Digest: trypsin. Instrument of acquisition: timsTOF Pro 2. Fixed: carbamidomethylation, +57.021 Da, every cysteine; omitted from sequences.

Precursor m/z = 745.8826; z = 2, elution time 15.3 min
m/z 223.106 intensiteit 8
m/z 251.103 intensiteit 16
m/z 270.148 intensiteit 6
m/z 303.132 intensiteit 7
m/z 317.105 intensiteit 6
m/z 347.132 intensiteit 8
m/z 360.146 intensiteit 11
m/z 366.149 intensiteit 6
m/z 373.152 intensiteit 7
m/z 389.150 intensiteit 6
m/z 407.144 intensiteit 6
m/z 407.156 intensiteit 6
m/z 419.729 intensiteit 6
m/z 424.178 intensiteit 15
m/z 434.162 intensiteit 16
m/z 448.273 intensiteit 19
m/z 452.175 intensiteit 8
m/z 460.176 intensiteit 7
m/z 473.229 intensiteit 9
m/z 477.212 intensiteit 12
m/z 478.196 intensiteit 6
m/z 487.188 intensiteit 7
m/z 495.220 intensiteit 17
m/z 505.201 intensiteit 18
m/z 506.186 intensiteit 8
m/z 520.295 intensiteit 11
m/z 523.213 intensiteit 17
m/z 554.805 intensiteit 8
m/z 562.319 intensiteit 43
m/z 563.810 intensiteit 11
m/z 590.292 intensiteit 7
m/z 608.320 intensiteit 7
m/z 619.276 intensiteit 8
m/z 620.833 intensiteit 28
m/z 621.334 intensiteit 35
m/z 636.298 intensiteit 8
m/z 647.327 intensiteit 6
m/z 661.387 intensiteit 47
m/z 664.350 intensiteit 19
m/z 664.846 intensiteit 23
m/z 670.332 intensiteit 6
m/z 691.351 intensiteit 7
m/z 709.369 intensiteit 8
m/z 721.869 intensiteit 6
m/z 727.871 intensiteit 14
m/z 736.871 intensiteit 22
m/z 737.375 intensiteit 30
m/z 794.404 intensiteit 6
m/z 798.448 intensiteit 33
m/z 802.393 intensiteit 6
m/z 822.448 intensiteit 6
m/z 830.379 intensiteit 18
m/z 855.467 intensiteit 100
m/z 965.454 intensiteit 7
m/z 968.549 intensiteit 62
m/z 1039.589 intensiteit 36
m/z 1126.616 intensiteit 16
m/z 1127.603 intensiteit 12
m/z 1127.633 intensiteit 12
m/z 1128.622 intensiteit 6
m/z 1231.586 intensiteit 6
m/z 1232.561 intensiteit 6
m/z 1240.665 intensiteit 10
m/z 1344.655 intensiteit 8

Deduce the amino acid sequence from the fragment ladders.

At charge 2+, a precursor m/z of 745.8826 gives a neutral mass of 1489.751 Da.

y series (read from the C-terminus; start 19.018, water plus a proton):
y ion 448.273: +429.255 = a gap of unknown composition
y ion 562.319: +114.046 = N
y ion 661.387: +99.068 = V
y ion 798.448: +137.061 = H
y ion 855.467: +57.019 = G
y ion 968.549: +113.082 = L/I
y ion 1039.589: +71.040 = A
y ion 1126.616: +87.027 = S
y ion 1240.665: +114.049 = N
Whole peptide (MH+) minus the last y ion: 250.09 = a gap that could be S + Y

b series | from N-terminus | start H+ (1.007):
b2 251.103: +250.096 = a gap that could be S + Y
b4 452.175: +201.072 = a gap that could be N + S
b5 523.213: +71.038 = A
b6 636.298: +113.085 = L/I
b8 830.379: +194.081 = a gap that could be G + H
b ion 1344.655: +514.276 = a gap of unknown composition
Interval from the last b ion to the full peptide (MH+ less H2O): 128.09 = K

Between the cleavages of b 1344.655 and y 448.273, by the precursor mass: 301.16 = a gap of unknown composition

Sequence with mass gaps: (250.096 Da)NSALGHVN(301.16 Da)K. L = Leu or Ile.

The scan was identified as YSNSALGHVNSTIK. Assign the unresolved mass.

The gap of 250.096 is YS, calculated 250.095.
The gap of 301.16 is STI, calculated 301.164.
Its calculated mass is 1489.753 Da, and the precursor gives 1489.751.

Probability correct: 0.99
Peak annotations: 855.467 = y8, 968.549 = y9, 661.387 = y6, 562.319 = y5, 1039.589 = y10, 621.334 = y12++ iso1, 798.448 = y7, 737.375 = parent-NH3++, 620.833 = y12++, 664.846 = y13++ iso1, 736.871 = parent-H2O++, 448.273 = y4, 664.350 = y13++, 830.379 = b8, 505.201 = b5-H2O, 495.220 = a5, 523.213 = b5, 251.103 = b2, 434.162 = b4-H2O, 1126.616 = y11, 563.810 = y11++, 520.295 = y10++, 1240.665 = y12, 347.132 = b3-H2O, 452.175 = b4, 619.276 = b6-NH3, 223.106 = a2, 636.298 = b6, 554.805 = y11-H2O++, 1344.655 = b13, 506.186 = b5-NH3, 303.132 = int. NST, 419.729 = y8-NH3++